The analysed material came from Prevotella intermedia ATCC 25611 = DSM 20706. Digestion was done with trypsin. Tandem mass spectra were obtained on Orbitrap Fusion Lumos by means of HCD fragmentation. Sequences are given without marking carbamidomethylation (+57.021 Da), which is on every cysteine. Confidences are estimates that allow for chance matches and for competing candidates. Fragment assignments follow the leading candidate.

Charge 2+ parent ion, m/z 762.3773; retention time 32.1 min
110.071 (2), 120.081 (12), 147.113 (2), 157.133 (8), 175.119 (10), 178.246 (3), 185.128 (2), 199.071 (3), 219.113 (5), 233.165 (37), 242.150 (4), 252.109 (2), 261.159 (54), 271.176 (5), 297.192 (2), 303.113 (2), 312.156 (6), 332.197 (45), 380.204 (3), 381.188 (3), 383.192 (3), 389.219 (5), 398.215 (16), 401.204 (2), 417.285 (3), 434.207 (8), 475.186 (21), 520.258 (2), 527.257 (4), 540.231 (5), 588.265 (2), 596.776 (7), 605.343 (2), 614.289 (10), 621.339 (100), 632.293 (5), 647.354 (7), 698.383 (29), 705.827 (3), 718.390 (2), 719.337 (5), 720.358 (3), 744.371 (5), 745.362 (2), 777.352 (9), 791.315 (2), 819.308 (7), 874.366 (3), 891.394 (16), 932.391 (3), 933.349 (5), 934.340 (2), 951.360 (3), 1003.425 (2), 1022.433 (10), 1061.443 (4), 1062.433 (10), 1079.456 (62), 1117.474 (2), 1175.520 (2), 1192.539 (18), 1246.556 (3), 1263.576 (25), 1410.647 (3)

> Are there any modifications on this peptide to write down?
No reportable modification.

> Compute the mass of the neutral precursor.
Neutral mass = 2 × (m/z − 1.00728) = 1522.740 Da.

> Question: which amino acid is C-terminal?
Lysine (K)

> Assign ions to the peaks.
147.113 is y1 +K, 398.215 is y3 +HN, 527.257 is y4 +E, 614.289 is y5 +S, 777.352 is y6 +Y, 891.394 is y7 +N, 1022.433 is y8 +M, 1079.456 is y9 +G, 540.231 is y9^2+, 1192.539 is y10 +I, 596.776 is y10^2+, 1410.647 is y12 +FA, 705.827 is y12^2+, 261.159 is b2 +IF, 332.197 is b3 +A, 1263.576 is b11, 632.293 is b11^2+, 380.204 is y3-H2O, 381.188 is y3-NH3, 874.366 is y7-NH3, 1061.443 is y9-H2O, 1062.433 is y9-NH3, 1175.520 is y10-NH3, 588.265 is y10-NH3^2+, 1246.556 is b11-NH3, 233.165 is a2, 157.133 is internal AI-CO, 185.128 is internal AI, 219.113 is internal FA, 242.150 is internal AIG, 252.109 is internal HN, 303.113 is internal GMN, 389.219 is internal FAIG, 110.071 is H immonium, 120.081 is F immonium

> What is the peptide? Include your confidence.
IFAIGMNYSEHNK
Estimated probability: 90%
Runners-up: none close